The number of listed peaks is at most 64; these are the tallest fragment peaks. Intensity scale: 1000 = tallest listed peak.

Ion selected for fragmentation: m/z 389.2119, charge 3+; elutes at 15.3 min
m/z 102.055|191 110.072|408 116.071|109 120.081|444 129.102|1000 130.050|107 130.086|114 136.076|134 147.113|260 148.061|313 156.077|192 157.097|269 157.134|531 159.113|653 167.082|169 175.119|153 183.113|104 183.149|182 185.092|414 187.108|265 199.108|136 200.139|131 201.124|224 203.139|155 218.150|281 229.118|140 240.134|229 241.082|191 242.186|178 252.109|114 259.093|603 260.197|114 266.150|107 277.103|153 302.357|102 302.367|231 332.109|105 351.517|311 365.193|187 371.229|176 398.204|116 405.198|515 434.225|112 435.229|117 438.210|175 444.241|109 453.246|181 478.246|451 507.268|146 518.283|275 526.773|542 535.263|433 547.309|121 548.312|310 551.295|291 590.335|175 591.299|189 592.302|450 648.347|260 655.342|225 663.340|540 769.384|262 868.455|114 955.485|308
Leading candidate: LPSVNHIKEE
Probability correct: 99%
Matched intensity: 39%
Bond coverage: 9 of 9
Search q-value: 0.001
Measured neutral mass: 1164.614 Da
Peak assignments: 148.061 -> y1, 277.103 -> y2, 405.198 -> y3, 518.283 -> y4, 655.342 -> y5, 769.384 -> y6, 868.455 -> y7, 955.485 -> y8, 478.246 -> y8^2, 526.773 -> y9^2, 351.517 -> y9^3, 648.347 -> b6, 130.050 -> y1-H2O, 259.093 -> y2-H2O, 183.149 -> a2, 365.193 -> internal-NHI, 371.229 -> internal-IKE, 398.204 -> internal-PSVN, 438.210 -> internal-SVNH, 535.263 -> internal-PSVNH, 102.055 -> Imm-E, 110.072 -> Imm-H

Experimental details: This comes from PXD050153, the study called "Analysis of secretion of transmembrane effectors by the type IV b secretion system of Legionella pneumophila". Species of origin: Legionella pneumophila. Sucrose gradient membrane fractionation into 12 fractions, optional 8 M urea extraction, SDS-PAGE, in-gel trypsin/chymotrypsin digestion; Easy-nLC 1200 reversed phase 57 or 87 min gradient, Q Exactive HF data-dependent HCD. For digestion, trypsin was used. For these spectra the fragmentation method was HCD.